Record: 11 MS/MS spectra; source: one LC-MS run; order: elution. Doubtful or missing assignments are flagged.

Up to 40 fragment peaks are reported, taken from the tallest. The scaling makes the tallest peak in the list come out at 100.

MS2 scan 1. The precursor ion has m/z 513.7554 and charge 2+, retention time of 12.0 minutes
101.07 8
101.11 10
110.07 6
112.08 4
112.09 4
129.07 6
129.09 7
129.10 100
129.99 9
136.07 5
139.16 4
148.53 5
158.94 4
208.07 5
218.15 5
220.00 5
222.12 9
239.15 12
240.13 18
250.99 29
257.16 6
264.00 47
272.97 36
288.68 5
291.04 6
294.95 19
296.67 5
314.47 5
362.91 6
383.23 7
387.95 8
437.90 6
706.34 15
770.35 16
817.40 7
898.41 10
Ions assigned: 770.35 y(6); 898.41 y(7); 257.16 b(2); 239.15 b(2)-H2O; 240.13 b(2)-NH3; 101.11 a(1); 101.07 Imm-Q; 112.09 Imm-R-NH3; 136.07 Imm-Y
Candidates, best first:
  KQYEGVM[Oxidation]R - 65%

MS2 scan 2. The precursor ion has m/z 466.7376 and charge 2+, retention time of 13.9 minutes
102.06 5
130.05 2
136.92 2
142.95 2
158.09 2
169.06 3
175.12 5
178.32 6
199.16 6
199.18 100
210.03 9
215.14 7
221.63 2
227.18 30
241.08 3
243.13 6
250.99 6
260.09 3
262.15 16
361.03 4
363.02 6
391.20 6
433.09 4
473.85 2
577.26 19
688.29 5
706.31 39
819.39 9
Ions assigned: 175.12 y(1); 262.15 y(2); 391.20 y(3); 577.26 y(5); 706.31 y(6); 819.39 y(7); 227.18 b(2); 158.09 y(1)-NH3; 688.29 y(6)-H2O; 199.18 a(2); 215.14 internal LE-CO; 243.13 internal LE; 102.06 Imm-E
Candidates, best first:
  LLEGEESR - 90%
PTMs: none
Formula: C38H65N11O16
Calculated mass: 931.4611 Da
Backbone bonds with an ion: 6 of 7

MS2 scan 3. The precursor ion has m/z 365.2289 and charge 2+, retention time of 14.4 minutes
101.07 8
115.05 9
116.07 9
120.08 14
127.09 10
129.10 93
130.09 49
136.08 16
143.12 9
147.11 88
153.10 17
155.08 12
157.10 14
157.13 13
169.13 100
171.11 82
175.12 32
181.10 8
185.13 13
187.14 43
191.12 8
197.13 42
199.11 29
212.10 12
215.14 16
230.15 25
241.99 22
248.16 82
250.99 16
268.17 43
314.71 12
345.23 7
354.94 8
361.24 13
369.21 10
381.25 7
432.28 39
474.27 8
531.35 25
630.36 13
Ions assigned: 147.11 y(1); 248.16 y(2); 361.24 y(3); 432.28 y(4); 531.35 y(5); 314.71 y(6)++; 199.11 b(2); 369.21 b(4); 129.10 y(1)-H2O; 130.09 y(1)-NH3; 230.15 y(2)-H2O; 181.10 b(2)-H2O; 171.11 a(2); 157.13 internal AI-CO; 169.13 internal PV-CO; 185.13 internal AI; 187.14 internal IT-CO; 197.13 internal PV; 215.14 internal IT; 268.17 internal PVA; 381.25 internal PVAI
Candidates, best first:
  TPVAITK - 98%
PTMs: none
Formula: C33H60N8O10
Calculated mass: 728.4432 Da
Backbone bonds with an ion: 6 of 6

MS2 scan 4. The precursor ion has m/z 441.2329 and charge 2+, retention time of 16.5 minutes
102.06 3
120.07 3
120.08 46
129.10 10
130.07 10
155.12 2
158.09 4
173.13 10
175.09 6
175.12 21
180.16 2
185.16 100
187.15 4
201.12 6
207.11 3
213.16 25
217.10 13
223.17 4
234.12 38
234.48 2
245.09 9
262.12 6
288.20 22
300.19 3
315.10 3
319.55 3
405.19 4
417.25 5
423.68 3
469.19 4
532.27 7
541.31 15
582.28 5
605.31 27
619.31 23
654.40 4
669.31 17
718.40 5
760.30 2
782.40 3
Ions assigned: 175.12 y(1); 469.19 y(3); 582.28 y(4); 669.31 y(5); 213.16 b(2); 300.19 b(3); 158.09 y(1)-NH3; 405.19 y(3)-CH4SO; 605.31 y(5)-CH4SO; 185.16 a(2)
Candidates, best first:
  VLSLM[Oxidation]M[Oxidation]R - 85%
PTMs: oxidation on M5 and oxidation on M6
Formula: C36H68N10O11S2
Calculated mass: 880.4510 Da
Backbone bonds with an ion: 4 of 6

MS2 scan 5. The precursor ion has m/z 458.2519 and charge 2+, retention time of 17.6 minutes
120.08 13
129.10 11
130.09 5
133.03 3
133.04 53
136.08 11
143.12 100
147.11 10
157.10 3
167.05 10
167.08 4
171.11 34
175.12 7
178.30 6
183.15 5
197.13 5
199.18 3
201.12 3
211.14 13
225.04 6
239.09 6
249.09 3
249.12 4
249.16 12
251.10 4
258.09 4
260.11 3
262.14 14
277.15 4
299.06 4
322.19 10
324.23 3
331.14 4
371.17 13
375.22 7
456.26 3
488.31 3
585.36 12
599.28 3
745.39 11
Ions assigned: none
Candidates, best first: no peptide assigned

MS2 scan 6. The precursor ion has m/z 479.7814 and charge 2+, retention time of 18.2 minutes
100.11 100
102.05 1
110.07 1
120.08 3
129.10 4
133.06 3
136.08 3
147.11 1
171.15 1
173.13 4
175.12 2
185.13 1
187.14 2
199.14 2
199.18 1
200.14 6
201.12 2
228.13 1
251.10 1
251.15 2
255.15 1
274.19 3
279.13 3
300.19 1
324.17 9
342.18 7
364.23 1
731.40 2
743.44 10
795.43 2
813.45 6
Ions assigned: none
Candidates, best first: no reliable match

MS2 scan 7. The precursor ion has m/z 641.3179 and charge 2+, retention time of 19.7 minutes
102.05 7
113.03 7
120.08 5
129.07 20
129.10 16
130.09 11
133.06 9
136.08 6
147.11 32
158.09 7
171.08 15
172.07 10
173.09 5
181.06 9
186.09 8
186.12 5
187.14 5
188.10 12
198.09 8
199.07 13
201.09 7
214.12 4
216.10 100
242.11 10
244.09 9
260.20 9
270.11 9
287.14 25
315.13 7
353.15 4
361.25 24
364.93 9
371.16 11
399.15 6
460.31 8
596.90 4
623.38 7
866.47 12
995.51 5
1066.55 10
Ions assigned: 866.47 y(7); 995.51 y(8); 1066.55 y(9); 216.10 b(2); 287.14 b(3); 158.09 y(1)-NH3; 198.09 b(2)-H2O; 199.07 b(2)-NH3; 270.11 b(3)-NH3; 399.15 b(4)-NH3; 188.10 a(2); 173.09 internal TA; 201.09 internal AE; 102.05 Imm-E; 136.08 Imm-Y
Candidates, best first:
  NTAEMIQYGVR - 50%

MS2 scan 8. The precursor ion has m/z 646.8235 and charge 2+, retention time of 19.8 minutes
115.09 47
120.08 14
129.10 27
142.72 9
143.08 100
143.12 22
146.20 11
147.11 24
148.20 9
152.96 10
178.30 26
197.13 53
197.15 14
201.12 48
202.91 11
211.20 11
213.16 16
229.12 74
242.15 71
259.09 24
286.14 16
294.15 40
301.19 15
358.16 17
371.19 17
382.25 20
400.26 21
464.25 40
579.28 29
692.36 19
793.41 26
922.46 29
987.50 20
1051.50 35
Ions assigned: 147.11 y(1); 294.15 y(2); 464.25 y(4); 579.28 y(5); 692.36 y(6); 793.41 y(7); 922.46 y(8); 1051.50 y(9); 143.08 b(2); 242.15 b(3); 371.19 b(4); 129.10 y(1)-H2O; 987.50 y(9)-CH4SO; 115.09 a(2); 201.12 internal VE-CO; 229.12 internal VE; 259.09 internal EE; 286.14 internal IDG; 358.16 internal VEE
Candidates, best first:
  AAVEETIDGLM[Oxidation]K - 99%
PTMs: oxidation on M11
Formula: C54H93N13O21S
Calculated mass: 1291.6330 Da
Backbone bonds with an ion: 9 of 11

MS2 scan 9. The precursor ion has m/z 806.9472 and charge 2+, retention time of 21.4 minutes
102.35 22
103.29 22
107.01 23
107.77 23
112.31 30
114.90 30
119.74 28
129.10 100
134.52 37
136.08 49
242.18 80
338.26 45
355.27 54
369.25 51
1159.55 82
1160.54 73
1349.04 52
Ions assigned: 1159.55 y(10); 242.18 b(2); 355.27 b(3)
Candidates, best first:
  LKLVPLSQDSVEER - 50%

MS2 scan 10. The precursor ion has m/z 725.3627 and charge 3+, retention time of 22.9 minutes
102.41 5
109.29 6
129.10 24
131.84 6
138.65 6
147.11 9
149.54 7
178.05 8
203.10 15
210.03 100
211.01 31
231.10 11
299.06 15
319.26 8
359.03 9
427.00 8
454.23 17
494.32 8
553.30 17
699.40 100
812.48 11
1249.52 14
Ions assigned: 147.11 y(1); 699.40 y(6); 812.48 y(7); 231.10 b(2); 1249.52 b(11); 129.10 y(1)-H2O; 203.10 a(2); 454.23 internal PELN; 553.30 internal PELNV
Candidates, best first:
  TEKTEAEEDTDLIPELNVK - 90%
PTMs: none
Formula: C92H152N22O38
Calculated mass: 2173.0638 Da
Backbone bonds with an ion: 5 of 18

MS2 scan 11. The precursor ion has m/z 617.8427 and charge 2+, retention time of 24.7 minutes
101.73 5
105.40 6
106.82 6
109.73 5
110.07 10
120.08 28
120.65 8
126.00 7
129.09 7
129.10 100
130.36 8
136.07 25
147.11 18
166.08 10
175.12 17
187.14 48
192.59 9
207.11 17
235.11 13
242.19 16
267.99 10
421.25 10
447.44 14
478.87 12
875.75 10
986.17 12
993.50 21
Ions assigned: none
Candidates, best first: not identified

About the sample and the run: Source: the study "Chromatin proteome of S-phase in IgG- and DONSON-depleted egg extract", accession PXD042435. The biological source of the sample is Xenopus laevis. Sample conditions: material: egg extract replicating chromatin; fraction: band 07. Digested with trypsin. The experiment used Orbitrap Fusion Lumos as its mass spectrometer.